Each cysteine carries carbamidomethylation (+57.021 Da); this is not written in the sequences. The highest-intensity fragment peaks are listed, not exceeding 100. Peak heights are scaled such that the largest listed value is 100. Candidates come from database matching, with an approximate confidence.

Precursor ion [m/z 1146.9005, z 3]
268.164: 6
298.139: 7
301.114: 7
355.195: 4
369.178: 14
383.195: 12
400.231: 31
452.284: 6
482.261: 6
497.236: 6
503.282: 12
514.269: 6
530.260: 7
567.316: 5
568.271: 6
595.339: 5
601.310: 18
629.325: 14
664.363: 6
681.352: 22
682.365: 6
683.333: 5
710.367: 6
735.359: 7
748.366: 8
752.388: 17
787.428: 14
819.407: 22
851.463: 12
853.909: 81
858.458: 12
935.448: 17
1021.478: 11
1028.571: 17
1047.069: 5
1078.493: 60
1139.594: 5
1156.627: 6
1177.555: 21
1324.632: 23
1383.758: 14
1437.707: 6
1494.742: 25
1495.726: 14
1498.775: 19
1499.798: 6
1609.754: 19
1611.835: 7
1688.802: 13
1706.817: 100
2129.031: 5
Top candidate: ANDPVALAVTASSLGTTYPDGLFVGSDAFSNPQR
Match confidence: 99%
Calculated monoisotopic mass: 3437.6739 Da
Precursor mass error: +1.7 ppm
Explained intensity: 76%
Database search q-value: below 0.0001
From protein: Phytase (MXAN_5326, Q1D1J7)
Protein's organism: Myxococcus xanthus
Order not shown by the fragments: A1-D3, P4-V5, T10-L14, G15-T17, S26-D27, P32-R34
Annotation: 268.164 = internal-PVA; 301.114 = b3; 383.195 = internal-DPVA; 400.231 = y3; 452.284 = internal-PVALA; 497.236 = b5; 514.269 = y4; 530.260 = internal-PDGLF; 568.271 = b6; 601.310 = y5; 629.325 = internal-PDGLFV; 681.352 = b7; 710.367 = y13-H2O²⁺; 735.359 = b8-NH3; 748.366 = y6; 752.388 = b8; 819.407 = y7; 851.463 = b9; 853.909 = y16²⁺; 935.448 = y17²⁺; 1021.478 = y9; 1078.493 = y10; 1177.555 = y11; 1324.632 = y12; 1437.707 = y13; 1494.742 = y14; 1609.754 = y15; 1688.802 = y16-H2O; 1706.817 = y16; 2129.031 = y20

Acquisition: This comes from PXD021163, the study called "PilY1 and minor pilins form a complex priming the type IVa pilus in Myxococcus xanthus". This sample is of Myxococcus xanthus DK 1622 origin. Recorded for this sample: strain: DK1622 derivative. The proteins had been digested by trypsin. Spectrometer: Q Exactive.